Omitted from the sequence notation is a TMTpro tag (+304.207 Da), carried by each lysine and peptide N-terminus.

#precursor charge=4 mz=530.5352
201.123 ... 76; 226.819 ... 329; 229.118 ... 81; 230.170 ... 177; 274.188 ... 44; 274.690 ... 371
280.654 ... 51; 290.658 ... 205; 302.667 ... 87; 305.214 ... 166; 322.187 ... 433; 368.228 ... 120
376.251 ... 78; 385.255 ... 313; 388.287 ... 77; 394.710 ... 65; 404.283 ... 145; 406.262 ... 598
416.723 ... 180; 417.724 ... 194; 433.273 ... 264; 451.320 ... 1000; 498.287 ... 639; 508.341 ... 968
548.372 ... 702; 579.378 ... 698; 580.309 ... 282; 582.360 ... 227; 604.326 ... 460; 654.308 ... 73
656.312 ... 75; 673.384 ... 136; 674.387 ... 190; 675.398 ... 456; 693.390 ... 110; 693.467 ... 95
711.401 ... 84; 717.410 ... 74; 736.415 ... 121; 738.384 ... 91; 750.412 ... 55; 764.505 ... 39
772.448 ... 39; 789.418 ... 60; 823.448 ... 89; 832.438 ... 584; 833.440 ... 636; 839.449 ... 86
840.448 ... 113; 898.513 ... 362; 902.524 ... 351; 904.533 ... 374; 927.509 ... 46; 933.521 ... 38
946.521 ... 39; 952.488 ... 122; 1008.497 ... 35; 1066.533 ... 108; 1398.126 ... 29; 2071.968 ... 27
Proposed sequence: VTSSGSENMTSSVPK
How sure: 99%
Mods: only the fixed ones | Molecular formula: C76[13C]14H153N19[15N]4O32S | Calculated monoisotopic mass: 2118.1124 Da | Mass error: -0.3 ppm | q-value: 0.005 | Order taken from the database: T2-G5, M9-V13
Fragment matches:
y1: 451.320
y2: 548.372
y2++: 274.690
b1: 404.283
b5: 736.415
b6: 823.448
b7: 952.488
b8: 1066.533
y6-H2O: 904.533
intact tag: 305.214

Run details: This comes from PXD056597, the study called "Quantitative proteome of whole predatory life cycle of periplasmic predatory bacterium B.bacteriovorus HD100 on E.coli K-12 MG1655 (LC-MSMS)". In terms of species, the sample is from Bdellovibrio bacteriovorus HD100. The digestion used trypsin. Acquisition was done on Orbitrap Fusion Lumos.